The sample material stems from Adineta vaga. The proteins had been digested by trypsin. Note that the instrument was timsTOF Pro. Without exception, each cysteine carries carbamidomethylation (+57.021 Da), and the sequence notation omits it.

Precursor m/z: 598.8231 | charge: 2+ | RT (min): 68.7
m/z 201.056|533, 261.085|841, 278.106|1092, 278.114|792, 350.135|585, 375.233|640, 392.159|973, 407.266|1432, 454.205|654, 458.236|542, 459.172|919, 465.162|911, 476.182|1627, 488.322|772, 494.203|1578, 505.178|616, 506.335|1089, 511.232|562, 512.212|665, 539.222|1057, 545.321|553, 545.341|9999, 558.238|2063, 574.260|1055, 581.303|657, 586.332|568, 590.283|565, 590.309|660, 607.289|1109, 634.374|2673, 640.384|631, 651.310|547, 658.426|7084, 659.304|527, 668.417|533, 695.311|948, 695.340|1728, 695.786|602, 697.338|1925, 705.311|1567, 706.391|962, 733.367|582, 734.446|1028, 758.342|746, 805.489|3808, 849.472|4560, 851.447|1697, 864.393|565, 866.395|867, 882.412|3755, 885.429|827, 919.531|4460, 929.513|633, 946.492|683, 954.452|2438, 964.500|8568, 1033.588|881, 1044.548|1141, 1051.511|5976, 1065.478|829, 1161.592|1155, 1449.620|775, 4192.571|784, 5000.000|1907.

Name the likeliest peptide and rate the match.
YNNFLGILSR (99%)

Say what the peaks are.
375.233 is y3 | 488.322 is y4 | 545.341 is y5 | 658.426 is y6 | 805.489 is y7 | 919.531 is y8 | 1033.588 is y9 | 278.114 is b2 | 392.159 is b3 | 539.222 is b4 | 261.085 is b2-NH3 | 511.232 is a4 | 590.309 is parent-NH3++

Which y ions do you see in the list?
y3, y4, y5, y6, y7, y8 and y9.

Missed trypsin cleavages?
No missed cleavages.